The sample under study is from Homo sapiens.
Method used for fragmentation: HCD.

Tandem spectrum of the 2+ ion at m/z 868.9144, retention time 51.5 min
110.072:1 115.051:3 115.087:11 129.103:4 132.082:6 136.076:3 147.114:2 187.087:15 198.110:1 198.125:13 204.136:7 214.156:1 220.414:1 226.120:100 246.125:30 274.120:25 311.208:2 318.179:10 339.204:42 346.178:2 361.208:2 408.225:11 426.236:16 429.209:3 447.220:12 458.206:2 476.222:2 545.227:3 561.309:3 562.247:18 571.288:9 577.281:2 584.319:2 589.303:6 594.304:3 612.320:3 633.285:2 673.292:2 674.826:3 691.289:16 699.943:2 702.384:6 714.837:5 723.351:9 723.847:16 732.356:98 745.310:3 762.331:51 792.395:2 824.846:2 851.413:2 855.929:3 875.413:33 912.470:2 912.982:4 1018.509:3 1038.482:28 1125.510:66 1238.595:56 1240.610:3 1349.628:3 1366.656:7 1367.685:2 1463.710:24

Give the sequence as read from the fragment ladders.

With m/z 868.9144 and charge 2+, the precursor has a neutral mass of 1735.814 Da.

Start at 19.018 (water plus a proton) and follow the y series from the C-terminus:
y1 147.114: +128.096 = K
y2 204.136: +57.022 = G
y3 318.179: +114.043 = N
y4 447.220: +129.041 = E
y5 562.247: +115.027 = D
y6 691.289: +129.042 = E
y7 762.331: +71.042 = A
y8 875.413: +113.082 = L/I
y9 1038.482: +163.069 = Y
y10 1125.510: +87.028 = S
y11 1238.595: +113.085 = L/I
y12 1366.656: +128.061 = Q
y13 1463.710: +97.054 = P
From the last y ion up to MH+: 273.11 = possibly C(+57.02) + L/I, or S + W

The b ladder begins at 1.007 (a proton) and is read from the N-terminus:
b2 274.120: +273.113 = possibly C(+57.02) + L/I, or S + W
b ion 612.320: +338.200 = an unread stretch

That gives [273.113 Da]PQLSYLAEDENGK; these steps do not settle the rest. Leu and Ile weigh the same, so both are written L.

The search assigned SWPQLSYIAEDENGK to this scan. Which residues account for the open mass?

273.113 = SW (calculated 273.111)
Its calculated mass is 1735.805 Da, and the precursor gives 1735.814.

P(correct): 99%
Peaks accounted for:
mz,ion
129.103,y1-H2O
136.076,imm Y
147.114,y1
198.125,PQ-CO internal
204.136,y2
226.120,PQ internal
246.125,a2
274.120,b2
318.179,y3
339.204,PQL internal
426.236,PQLS internal
429.209,y4-H2O
447.220,y4
545.227,y5-NH3
562.247,y5
584.319,a5
589.303,PQLSY internal
594.304,b5-H2O
612.320,b5
673.292,y6-H2O
674.826,y12-H2O 2+
691.289,y6
702.384,PQLSYI internal
723.351,y13-H2O 2+
723.847,y13-NH3 2+
732.356,y13 2+
745.310,y7-NH3
762.331,y7
875.413,y8
1038.482,y9
1125.510,y10
1238.595,y11
1349.628,y12-NH3
1366.656,y12
1463.710,y13